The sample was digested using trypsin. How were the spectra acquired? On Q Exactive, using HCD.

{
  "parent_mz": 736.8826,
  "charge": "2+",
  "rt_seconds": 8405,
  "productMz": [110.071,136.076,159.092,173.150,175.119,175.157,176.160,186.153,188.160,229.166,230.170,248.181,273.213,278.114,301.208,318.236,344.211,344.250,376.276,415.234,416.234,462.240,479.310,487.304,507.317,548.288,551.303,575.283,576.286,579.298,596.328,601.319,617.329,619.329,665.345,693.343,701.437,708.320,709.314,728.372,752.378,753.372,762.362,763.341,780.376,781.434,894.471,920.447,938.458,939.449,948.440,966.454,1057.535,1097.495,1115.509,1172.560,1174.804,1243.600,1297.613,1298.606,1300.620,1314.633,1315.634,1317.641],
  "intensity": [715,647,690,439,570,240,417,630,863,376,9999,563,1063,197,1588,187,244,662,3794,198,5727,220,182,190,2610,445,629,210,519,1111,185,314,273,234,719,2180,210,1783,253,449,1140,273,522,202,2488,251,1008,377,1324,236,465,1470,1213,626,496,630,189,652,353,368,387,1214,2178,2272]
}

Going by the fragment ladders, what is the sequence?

The precursor at m/z 736.8826, charge 2+, has a neutral mass of 1471.751 Da.

y ions, from the C-terminus, starting at water plus a proton (19.018):
y1 376.276: +357.258 = K(+229.16)
y2 507.317: +131.041 = M
y? 894.471: +387.154 = residues left unassigned
y? 1057.535: +163.064 = Y
y? 1172.560: +115.025 = D
MH+ minus the last y ion: 300.20 = A with the terminal +229.16

b series, read from the N-terminus, beginning at a proton (1.007):
b1 301.208: +300.201 = A with the terminal +229.16
b2 416.234: +115.026 = D
b3 579.298: +163.064 = Y
b4 693.343: +114.045 = N
b5 780.376: +87.033 = S
b6 966.454: +186.078 = W
b7 1097.495: +131.041 = M
Final b -> MH+ less water: 357.25 = K(+229.16)

[TMT6plex]-ADYNSWMK[TMT6plex] is the matched peptide, and its calculated mass is 1471.754 Da.

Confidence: 99%
What each peak is: 376.276 (y1) | 507.317 (y2) | 894.471 (y5) | 1057.535 (y6) | 1172.560 (y7) | 301.208 (b1) | 416.234 (b2) | 579.298 (b3) | 693.343 (b4) | 780.376 (b5) | 966.454 (b6) | 1097.495 (b7) | 762.362 (b5-H2O) | 763.341 (b5-NH3) | 948.440 (b6-H2O) | 273.213 (a1) | 551.303 (a3) | 665.345 (a4) | 752.378 (a5) | 938.458 (a6) | 728.372 (prec-NH3^2) | 278.114 (internal YN) | 136.076 (immonium Y) | 159.092 (immonium W) | 230.170 (whole tag) | 753.372 (a5+i) | 939.449 (a6+i)